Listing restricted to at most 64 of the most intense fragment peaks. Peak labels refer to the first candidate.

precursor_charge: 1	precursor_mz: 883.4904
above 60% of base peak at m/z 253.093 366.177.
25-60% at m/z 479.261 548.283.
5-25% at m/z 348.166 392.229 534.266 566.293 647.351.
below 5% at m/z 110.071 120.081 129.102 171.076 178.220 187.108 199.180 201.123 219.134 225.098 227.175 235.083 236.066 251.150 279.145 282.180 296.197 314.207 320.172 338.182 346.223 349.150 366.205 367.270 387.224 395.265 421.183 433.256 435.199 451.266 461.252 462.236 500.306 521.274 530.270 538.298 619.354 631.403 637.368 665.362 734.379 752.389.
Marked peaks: {"219.134": "y2+ +SL", "631.403": "y6+", "253.093": "b2+ +DH", "366.177": "b3+ +L", "479.261": "b4+ +L", "566.293": "b5+ +S", "665.362": "b6+ +V", "752.389": "b7+ +S", "201.123": "y2-H2O+", "387.224": "y4-H2O+", "500.306": "y5-H2O+", "461.252": "b4-H2O+", "548.283": "b5-H2O+", "647.351": "b6-H2O+", "734.379": "b7-H2O+", "225.098": "a2+", "338.182": "a3+", "451.266": "a4+", "538.298": "a5+", "637.368": "a6+", "187.108": "internal-SV", "199.180": "internal-LL-CO", "227.175": "internal-LL", "251.150": "internal-HL", "296.197": "internal-LLS-H2O", "314.207": "internal-LLS", "110.071": "immonium H"}
Best candidate: DHLLSVSL, 99%
PTMs: none
Molecular formula: C39H66N10O13
Calculated monoisotopic mass: 882.4811 Da
Mass error: +2.3 ppm
Cleavages seen: 6 of 7
From protein: WD repeat-containing protein 1 (WDR1, O75083)
Protein positions: 290-297
Taxon: Homo sapiens
Observed mass: 882.483 Da
Order not fixed by the main ion series: D1-H2

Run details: Organism(s): Homo sapiens. The sample: extract: HLA-I bound peptides (immunoprecipitation). Protease treatment was omitted before the peptides were measured. Spectra were recorded on Orbitrap Fusion Lumos using HCD fragmentation.